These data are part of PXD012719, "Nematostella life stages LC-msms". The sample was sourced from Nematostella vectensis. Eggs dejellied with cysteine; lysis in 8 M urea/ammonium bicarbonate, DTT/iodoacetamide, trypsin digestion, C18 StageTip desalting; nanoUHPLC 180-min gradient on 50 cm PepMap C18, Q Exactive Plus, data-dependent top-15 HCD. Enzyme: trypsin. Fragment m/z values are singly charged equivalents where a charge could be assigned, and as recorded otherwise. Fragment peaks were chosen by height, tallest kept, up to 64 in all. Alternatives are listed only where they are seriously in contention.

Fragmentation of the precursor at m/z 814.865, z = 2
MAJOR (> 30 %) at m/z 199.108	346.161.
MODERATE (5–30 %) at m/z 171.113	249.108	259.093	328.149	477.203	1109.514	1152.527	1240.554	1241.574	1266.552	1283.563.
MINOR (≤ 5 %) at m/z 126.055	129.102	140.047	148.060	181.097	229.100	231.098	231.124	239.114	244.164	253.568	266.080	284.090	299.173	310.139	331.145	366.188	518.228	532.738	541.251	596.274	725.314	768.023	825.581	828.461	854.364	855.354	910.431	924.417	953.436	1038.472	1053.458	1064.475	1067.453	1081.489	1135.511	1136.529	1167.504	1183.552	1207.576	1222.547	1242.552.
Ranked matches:
  [Carbamyl]-GKHTEEEVQAMPTE (prob. 0.80)
Neutral mass: 1627.715 Da
Ion assignments: 346.16 [y3] | 199.11 [int PT] | 1152.53 [b10] | 249.11 [y2] | 1283.56 [b11] | 171.11 [int PT-CO] | 1266.55 [b11-NH3] | 328.15 [y3-H2O] | 477.20 [y4] | 259.09 [int EE] | 231.10 [y2-H2O] | 181.10 [int PT-H2O] | 953.44 [b8] | 541.25 [b9++] | 854.36 [b7] | 331.15 [int QAM] | 1081.49 [b9] | 239.11 [int HT] | 1135.51 [b10-NH3] | 725.31 [b6] | 1064.48 [b9-NH3] | 596.27 [b5] | 148.06 [y1] | 532.74 [b9-NH3++] | 229.10 [int MP] | 366.19 [b3] | 299.17 [int VQA]